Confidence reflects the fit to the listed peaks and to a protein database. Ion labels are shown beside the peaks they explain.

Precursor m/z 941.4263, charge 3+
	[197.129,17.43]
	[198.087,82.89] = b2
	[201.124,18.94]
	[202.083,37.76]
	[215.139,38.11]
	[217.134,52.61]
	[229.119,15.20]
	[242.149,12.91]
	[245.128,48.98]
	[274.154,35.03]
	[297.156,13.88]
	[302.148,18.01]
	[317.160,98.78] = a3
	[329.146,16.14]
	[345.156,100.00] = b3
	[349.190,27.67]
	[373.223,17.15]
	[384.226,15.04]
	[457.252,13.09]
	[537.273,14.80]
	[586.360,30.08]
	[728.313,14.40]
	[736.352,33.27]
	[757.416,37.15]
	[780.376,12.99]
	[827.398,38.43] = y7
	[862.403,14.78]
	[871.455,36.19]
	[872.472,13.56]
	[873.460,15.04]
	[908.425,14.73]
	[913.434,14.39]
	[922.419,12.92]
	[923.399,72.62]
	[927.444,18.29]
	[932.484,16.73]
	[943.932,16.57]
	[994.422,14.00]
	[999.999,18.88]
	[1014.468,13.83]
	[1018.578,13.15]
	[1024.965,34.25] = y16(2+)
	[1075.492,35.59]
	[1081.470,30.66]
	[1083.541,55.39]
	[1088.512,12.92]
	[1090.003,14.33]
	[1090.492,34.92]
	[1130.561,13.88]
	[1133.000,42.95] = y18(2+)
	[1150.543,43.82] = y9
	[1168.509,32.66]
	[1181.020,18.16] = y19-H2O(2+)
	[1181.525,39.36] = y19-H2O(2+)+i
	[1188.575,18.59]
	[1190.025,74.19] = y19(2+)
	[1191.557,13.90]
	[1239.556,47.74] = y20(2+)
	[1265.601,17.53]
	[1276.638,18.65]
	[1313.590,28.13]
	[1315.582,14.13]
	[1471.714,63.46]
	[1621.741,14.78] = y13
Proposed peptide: [+43.0058]-GPFVNSEYYTGWLDHWGEQHQTK (prob. 35%); none of these (prob. 65%)

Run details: The biological source of the sample is Nematostella vectensis. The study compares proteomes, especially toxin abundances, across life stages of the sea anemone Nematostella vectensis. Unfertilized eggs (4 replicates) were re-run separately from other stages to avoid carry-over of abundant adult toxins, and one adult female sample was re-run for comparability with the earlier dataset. The protease here was trypsin. The measurements used Q Exactive as the mass spectrometer and HCD for fragmentation.